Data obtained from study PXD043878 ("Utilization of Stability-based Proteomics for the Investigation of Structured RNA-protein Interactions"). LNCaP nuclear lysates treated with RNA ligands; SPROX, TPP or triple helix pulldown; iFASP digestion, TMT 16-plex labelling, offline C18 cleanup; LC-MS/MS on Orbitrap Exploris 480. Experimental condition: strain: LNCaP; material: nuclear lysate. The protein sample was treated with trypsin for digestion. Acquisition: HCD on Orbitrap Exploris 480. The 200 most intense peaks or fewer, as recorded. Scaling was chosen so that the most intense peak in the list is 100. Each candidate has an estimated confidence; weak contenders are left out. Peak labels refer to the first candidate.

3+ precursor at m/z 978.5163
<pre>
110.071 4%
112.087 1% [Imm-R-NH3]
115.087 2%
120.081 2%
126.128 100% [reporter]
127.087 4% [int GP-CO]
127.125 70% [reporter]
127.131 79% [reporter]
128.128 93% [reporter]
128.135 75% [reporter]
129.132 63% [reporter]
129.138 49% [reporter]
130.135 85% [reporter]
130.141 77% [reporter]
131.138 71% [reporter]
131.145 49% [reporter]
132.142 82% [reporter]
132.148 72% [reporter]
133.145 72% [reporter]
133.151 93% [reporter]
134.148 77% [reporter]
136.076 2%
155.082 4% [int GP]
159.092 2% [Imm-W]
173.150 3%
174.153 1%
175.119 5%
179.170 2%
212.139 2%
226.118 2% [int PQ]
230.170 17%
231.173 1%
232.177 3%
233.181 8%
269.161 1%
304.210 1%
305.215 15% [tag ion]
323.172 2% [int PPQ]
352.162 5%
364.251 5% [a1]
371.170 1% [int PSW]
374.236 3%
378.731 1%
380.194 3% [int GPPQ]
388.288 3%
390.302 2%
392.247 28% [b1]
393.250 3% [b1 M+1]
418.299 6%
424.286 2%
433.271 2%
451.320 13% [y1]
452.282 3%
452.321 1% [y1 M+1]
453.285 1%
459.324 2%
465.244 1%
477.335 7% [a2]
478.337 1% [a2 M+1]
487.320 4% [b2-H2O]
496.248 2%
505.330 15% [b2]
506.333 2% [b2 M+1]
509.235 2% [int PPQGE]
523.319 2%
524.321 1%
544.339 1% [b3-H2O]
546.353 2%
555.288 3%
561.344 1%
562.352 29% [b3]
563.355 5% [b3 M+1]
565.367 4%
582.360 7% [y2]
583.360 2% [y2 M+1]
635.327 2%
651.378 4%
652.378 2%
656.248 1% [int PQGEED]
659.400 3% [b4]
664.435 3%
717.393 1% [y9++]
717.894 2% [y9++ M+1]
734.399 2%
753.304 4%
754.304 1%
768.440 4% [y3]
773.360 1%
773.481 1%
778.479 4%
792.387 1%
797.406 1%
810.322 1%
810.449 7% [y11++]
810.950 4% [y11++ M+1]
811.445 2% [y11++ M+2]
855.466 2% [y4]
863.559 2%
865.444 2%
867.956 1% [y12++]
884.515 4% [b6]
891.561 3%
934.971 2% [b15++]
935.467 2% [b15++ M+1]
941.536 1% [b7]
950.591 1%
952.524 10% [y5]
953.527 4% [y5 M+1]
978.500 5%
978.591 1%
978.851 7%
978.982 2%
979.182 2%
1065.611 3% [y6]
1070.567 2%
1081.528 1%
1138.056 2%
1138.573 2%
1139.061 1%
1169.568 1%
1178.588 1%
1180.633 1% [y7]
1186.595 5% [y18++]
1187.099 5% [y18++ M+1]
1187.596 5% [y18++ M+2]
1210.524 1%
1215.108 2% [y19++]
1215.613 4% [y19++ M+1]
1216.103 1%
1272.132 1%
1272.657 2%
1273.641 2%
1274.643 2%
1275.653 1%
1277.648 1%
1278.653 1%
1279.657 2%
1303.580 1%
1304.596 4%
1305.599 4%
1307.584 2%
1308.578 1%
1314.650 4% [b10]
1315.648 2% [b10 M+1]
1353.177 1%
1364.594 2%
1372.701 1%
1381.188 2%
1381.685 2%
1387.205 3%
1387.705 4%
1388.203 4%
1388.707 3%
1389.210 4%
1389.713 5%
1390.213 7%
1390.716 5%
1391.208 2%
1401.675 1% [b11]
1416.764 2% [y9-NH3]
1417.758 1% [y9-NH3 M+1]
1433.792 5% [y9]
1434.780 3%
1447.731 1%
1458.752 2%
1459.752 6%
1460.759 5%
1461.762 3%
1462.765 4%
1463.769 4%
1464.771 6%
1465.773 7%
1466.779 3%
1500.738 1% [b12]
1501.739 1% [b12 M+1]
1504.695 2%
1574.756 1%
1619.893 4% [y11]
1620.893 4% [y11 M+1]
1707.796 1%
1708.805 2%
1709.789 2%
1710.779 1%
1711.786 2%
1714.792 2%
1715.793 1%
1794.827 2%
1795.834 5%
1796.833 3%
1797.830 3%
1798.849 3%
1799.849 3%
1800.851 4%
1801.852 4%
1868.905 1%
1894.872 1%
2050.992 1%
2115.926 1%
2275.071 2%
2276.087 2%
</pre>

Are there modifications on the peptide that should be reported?
Yes, modified as follows: a TMTpro tag on the N-terminus and a TMTpro tag on K21.

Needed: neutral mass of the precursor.
2932.527 Da, calculated as (m/z − 1.00728) × 3.

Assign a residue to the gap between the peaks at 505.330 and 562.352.
The match is glycine (G): gap 57.022, residue mass 57.021.

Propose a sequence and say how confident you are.
(tmtpro)-SLGPPQGEEDSVPRDLPSWMK(tmtpro)
Confidence in the match: near certain

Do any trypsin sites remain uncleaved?
1, after R14.